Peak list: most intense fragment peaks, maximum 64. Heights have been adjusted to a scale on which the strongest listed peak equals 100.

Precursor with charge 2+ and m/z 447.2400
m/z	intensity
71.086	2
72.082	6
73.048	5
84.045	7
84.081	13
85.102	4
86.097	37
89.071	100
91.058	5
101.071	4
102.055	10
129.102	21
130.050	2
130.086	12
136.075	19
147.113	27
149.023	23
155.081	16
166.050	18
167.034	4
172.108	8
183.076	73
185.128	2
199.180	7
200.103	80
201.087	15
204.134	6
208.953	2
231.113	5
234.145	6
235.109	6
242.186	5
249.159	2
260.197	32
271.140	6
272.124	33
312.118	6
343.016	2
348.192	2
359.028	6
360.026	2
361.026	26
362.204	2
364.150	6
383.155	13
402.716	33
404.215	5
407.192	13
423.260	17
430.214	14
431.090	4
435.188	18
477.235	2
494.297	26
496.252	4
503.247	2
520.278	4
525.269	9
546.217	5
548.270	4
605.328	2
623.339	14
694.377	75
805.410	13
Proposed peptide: AQAEAYLK 99%
Mods: none
Error: +0.0 ppm
Cleavages seen: 6 of 7
Taxon: Pseudomonas aeruginosa
Precursor neutral mass: 892.465 Da
Order not fixed by the main ion series: A1-Q2
Fragment annotation:
84.05 → E-18 immonium
84.08 → K-17 immonium
86.10 → L/I immonium
101.07 → Q immonium
102.06 → E immonium
129.10 → y1-18
130.09 → y1-17
136.08 → Y immonium
147.11 → y1
172.11 → a2
183.08 → b2-17
200.10 → b2
201.09 → AE internal
235.11 → AY internal
242.19 → y2-18
260.20 → y2
271.14 → b3
272.12 → AEA internal
348.19 → AYL internal
364.15 → EAY internal
383.16 → b4-17
402.72 → y7-18^2+
423.26 → y3
435.19 → AEAY internal
477.24 → EAYL internal
494.30 → y4
605.33 → y5-18
623.34 → y5
694.38 → y6
805.41 → y7-17

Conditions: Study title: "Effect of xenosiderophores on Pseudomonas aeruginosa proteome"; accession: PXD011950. The sample derives from Pseudomonas aeruginosa PAO1. The study asks how Pseudomonas aeruginosa changes its proteome when it senses siderophores made by other microbes (xenosiderophores). PAO1 was grown under iron starvation with or without different xenosiderophores, and cell lysates were analysed by shotgun proteomics in biological triplicates. Sample conditions: strain: PAO1; material: cell lysate; medium: iron-starvation medium. Proteolytic enzyme: trypsin. Acquired on Q Exactive.